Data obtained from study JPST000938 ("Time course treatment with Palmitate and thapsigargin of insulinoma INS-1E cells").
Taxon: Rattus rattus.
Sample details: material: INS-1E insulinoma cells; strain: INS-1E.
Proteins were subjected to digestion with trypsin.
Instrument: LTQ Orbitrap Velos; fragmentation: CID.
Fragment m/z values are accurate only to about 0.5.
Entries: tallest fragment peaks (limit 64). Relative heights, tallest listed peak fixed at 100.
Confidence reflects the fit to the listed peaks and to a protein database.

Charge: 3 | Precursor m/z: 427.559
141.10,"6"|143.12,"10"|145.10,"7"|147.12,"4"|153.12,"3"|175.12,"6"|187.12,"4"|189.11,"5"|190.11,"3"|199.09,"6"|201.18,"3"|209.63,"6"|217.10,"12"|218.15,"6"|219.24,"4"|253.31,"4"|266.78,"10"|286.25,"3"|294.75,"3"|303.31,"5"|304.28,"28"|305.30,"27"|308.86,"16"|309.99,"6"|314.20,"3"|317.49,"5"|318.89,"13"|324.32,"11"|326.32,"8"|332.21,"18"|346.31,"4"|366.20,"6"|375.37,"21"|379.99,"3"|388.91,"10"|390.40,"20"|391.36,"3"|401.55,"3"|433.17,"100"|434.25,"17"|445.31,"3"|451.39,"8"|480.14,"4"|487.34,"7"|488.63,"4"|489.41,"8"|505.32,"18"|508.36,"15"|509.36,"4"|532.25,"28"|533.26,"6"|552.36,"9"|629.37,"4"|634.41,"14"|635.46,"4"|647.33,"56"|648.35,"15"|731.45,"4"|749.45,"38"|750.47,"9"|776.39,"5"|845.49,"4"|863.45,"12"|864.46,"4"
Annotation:
175.12,y1
304.28,y2
433.17,y3
217.10,y3^2
532.25,y4
266.78,y4^2
647.33,y5
324.32,y5^2
776.39,y6
388.91,y6^2
863.45,y7
505.32,b2
634.41,b3
749.45,b4
375.37,b4^2
489.41,b6^2
286.25,y2-H2O
629.37,y5-H2O
487.34,b2-H2O
731.45,b4-H2O
390.40,a1
434.25,y3 iso1
533.26,y4 iso1
635.46,b3 iso1
648.35,y5 iso1
750.47,b4 iso1
864.46,y7 iso1
Suggested sequence: [iTRAQ8plex]-ISEDVEER (99%)
Mods: an iTRAQ 8-plex tag on the N-terminus; Formula: C46[13C]7H89N14[15N]O21; Monoisotopic mass: 1279.6563 Da; Backbone bonds with an ion: 7 of 7; Measured neutral mass: 1279.655 Da; Order taken from the database: none